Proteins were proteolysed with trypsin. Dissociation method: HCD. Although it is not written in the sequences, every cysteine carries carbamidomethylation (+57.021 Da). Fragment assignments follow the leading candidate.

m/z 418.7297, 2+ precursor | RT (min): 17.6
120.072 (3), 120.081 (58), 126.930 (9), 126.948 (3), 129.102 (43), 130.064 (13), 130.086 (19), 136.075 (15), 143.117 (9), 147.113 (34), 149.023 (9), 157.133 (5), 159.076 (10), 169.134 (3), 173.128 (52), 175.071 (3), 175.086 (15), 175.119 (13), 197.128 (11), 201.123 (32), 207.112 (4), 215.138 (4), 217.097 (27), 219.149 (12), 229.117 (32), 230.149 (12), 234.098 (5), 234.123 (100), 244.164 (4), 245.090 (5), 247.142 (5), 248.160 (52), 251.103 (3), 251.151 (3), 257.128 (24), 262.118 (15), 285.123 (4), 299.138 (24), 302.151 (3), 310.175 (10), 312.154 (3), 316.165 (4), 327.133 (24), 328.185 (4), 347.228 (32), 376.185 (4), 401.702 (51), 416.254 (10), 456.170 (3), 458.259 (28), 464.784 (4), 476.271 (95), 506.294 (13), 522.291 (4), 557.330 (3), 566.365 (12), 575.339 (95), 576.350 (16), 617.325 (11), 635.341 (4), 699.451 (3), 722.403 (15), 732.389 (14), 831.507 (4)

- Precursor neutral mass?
  835.445 Da, i.e. (m/z − 1.00728) × 2.

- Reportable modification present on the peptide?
  No.

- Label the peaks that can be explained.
  147.113 is y1 +K, 248.160 is y2 +T, 347.228 is y3 +V, 476.271 is y4 +E, 575.339 is y5 +V, 722.403 is y6 +F, 262.118 is b2 +NF, 129.102 is y1-H2O, 130.086 is y1-NH3, 230.149 is y2-H2O, 458.259 is y4-H2O, 557.330 is y5-H2O, 245.090 is b2-NH3, 234.123 is a2, 173.128 is int(VT-CO), 201.123 is int(VT), 219.149 is int(FV-CO), 247.142 is int(FV), 376.185 is int(FVE), 120.081 is imm. F

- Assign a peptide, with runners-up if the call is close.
  NFVEVTK (secure)
Further peaks fit a co-eluting peptide: VEVPPPAPPKPK (3+, m/z 419.25): 229.117 is b2, 244.164 is y2, 328.185 is b3, 522.291 is b5, 566.365 is y5, 831.507 is y8